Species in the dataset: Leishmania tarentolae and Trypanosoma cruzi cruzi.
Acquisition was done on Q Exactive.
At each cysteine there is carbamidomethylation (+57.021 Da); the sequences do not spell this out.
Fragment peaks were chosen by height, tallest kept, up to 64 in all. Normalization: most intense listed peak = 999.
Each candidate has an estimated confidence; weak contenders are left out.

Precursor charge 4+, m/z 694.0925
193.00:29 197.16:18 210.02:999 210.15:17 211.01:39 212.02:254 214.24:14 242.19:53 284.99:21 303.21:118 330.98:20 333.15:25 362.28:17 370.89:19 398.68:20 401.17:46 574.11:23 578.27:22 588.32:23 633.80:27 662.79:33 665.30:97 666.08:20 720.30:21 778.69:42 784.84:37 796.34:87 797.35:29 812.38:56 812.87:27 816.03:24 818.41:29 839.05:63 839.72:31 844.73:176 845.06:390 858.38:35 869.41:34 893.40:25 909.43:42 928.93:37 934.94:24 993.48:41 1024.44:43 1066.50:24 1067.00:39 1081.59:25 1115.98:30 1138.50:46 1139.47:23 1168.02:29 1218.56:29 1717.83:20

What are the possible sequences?
LKPTSDFKAAFKDWNDLMSCDKR
Confidence in the match: confident
Next best: none found

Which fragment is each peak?
| m/z | ion |
|---|---|
| 242.19 | b2 |
| 303.21 | y2 |
| 333.15 | y5++ |
| 398.68 | y6++ |
| 401.17 | PTSD internal |
| 578.27 | y4 |
| 633.80 | y21++++ |
| 662.79 | y10++ |
| 665.30 | y5 |
| 720.30 | y11++ |
| 778.69 | y19+++ |
| 796.34 | y6 |
| 797.35 | y6 iso1 |
| 812.38 | y20+++ |
| 844.73 | y21+++ |
| 845.06 | y21+++ iso1 |
| 893.40 | y14++ |
| 909.43 | y7 |
| 928.93 | y15++ |
| 1024.44 | y8 |
| 1066.50 | y17++ |
| 1067.00 | y17++ iso1 |
| 1138.50 | y9 |